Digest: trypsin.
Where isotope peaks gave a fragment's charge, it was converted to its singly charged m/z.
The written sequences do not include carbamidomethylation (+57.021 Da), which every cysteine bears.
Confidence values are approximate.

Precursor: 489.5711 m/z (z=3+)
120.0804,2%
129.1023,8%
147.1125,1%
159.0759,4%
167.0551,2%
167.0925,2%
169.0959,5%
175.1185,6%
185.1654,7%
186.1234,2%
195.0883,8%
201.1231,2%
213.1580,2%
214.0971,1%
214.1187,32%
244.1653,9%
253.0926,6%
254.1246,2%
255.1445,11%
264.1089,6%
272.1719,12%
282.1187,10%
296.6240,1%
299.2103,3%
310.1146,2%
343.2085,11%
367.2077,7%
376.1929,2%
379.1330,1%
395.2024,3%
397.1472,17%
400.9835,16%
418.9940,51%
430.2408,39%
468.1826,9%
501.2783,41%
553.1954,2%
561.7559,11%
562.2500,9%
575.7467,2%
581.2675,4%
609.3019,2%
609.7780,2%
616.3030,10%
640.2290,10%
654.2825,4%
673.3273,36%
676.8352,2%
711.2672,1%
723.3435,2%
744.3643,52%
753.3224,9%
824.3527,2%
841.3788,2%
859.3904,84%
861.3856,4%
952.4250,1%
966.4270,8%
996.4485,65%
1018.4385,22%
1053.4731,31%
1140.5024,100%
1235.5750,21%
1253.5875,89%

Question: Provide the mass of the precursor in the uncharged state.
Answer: The value is 1465.691 Da, the product of (m/z − 1.00728) and 3.

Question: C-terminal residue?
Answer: R (arginine).

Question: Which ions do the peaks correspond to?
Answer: 159.0759 is internal AS, 167.0925 is internal GH-CO, 169.0959 is internal AP, 175.1185 is y1, 185.1654 is internal VL-CO, 186.1234 is a3, 195.0883 is internal GH, 201.1231 is internal LS, 213.1580 is internal VL, 214.1187 is b3, 253.0926 is internal HD, 255.1445 is y2-NH3, 264.1089 is internal SGH-H2O, 272.1719 is y2, 282.1187 is internal SGH, 310.1146 is internal GHD, 343.2085 is y3, 395.2024 is internal LSGH, 397.1472 is internal SGHD, 430.2408 is y4, 501.2783 is y5, 561.7559 is y12-H2O++, 616.3030 is y6, 673.3273 is y7, 676.8352 is y14++, 723.3435 is b8, 744.3643 is y8, 841.3788 is y9-H2O, 859.3904 is y9, 966.4270 is b11, 996.4485 is y10, 1053.4731 is y11, 1140.5024 is y12, 1235.5750 is y13-H2O, 1253.5875 is y13

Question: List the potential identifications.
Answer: {"GGVLSGHDAGDASAPR": "very strong, 99%"}

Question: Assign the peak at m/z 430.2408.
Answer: m/z 430.2408 = y4; the last 4 residues (SAPR), charge 1+.

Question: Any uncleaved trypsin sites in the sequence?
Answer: No site was missed.

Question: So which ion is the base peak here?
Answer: The signal at m/z 1140.5024 is annotated y12: the last 12 residues (SGHDAGDASAPR), charge 1+.

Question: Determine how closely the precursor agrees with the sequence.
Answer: A theoretical m/z of 489.5709 puts the error at +0.3 ppm.